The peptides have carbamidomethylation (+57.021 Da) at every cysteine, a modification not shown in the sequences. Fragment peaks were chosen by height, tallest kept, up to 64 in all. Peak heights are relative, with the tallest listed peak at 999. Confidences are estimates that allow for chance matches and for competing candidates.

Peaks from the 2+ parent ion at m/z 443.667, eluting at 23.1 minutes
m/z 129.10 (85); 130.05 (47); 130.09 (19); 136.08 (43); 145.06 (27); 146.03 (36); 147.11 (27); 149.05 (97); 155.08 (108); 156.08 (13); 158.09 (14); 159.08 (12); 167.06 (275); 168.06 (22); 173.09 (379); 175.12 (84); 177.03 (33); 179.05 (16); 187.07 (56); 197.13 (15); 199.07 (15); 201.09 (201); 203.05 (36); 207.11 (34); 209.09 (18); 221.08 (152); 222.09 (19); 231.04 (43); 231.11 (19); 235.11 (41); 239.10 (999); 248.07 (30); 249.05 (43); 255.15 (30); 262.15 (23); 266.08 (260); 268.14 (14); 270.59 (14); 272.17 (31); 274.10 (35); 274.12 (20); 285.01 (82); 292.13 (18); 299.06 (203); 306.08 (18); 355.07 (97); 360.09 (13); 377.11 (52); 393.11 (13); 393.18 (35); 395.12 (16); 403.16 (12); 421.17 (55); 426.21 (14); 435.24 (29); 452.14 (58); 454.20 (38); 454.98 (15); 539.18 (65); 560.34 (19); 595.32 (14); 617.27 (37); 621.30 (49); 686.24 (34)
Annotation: 266.08 [y2], 395.12 [y3], 452.14 [y4], 539.18 [y5], 686.24 [y6], 201.09 [b2], 248.07 [y2-H2O], 377.11 [y3-H2O], 173.09 [a2], 274.10 [internal SGE], 292.13 [internal FSG], 421.17 [internal EFSG]
Rank 1: AEFSGECS
Chance of being right: 99%
Mods: only the fixed ones
Theoretical neutral mass: 885.3174 Da
Intensity explained: 27%
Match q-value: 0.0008
Organism: Homo sapiens
Residues whose order the peaks leave open: A1-E2, C7-S8

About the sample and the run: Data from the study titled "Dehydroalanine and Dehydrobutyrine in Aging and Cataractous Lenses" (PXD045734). Sample origin: Homo sapiens. Sample details: material: lens fiber cells; extract: urea-insoluble fraction; lens region: inner nucleus. The sample was digested using trypsin. Acquired on Q Exactive with HCD.